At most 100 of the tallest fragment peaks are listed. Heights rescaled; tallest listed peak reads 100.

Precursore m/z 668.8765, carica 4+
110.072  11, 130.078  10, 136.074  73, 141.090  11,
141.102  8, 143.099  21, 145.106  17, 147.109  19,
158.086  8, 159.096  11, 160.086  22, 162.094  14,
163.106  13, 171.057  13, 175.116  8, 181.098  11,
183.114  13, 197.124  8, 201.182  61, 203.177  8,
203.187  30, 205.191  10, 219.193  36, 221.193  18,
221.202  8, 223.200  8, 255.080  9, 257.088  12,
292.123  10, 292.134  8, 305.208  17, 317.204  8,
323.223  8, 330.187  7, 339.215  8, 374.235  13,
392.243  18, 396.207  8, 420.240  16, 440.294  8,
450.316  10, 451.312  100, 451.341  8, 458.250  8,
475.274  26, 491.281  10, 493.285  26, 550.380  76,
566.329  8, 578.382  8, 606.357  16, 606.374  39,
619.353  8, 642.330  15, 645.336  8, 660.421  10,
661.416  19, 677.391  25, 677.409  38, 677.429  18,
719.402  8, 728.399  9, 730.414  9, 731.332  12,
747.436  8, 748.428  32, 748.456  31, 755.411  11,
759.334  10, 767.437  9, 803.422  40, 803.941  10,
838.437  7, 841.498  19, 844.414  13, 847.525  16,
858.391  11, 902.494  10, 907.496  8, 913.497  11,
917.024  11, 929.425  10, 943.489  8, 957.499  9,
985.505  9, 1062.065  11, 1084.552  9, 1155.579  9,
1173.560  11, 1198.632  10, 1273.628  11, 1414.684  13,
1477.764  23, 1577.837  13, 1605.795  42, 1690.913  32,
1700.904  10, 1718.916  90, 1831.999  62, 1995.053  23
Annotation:
- Imm-Y, 136.074
- b1, 392.243
- y1, 451.312
- b2-H2O, 475.274
- b2, 493.285
- y2, 550.380
- a3, 578.382
- b3, 606.374
- y3-NH3, 661.416
- b4, 677.409
- b5, 748.456
- b12++, 803.422
- y4, 841.498
- b6, 847.525
- b14-H2O++, 907.496
- y12++, 913.497
- b16++, 1062.065
- b11, 1477.764
- a13, 1690.913
- b13-H2O, 1700.904
- b13, 1718.916
- b14, 1831.999
- b15, 1995.053
Candidates: {"[iTRAQ8plex]-STLAAVTEERDQLLYQVK[iTRAQ8plex]": "firm"}
Elemental formula: C104[13C]14H198N30[15N]2O37 | Precursor error: -8.9 ppm | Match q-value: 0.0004 | Source protein: Golgb1 protein (Golgb1, B2RWW2) | Residues: 738-755

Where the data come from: organism=Mus musculus. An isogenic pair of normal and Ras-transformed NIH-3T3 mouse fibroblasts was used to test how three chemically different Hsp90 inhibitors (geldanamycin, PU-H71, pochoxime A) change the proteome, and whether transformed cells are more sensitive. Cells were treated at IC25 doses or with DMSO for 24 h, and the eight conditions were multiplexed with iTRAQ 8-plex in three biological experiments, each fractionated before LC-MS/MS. Conditions of this sample: material: cultured fibroblast cells; time: 24 h treatment; medium: DMEM with 10% fetal bovine serum; mixed in run: normal NIH-3T3 and Ras-transformed NIH-3T3 cells treated with vehicle (DMSO), geldanamycin, PU-H71 or pochoxime A. Cleaved with trypsin. Instrument = TripleTOF 5600.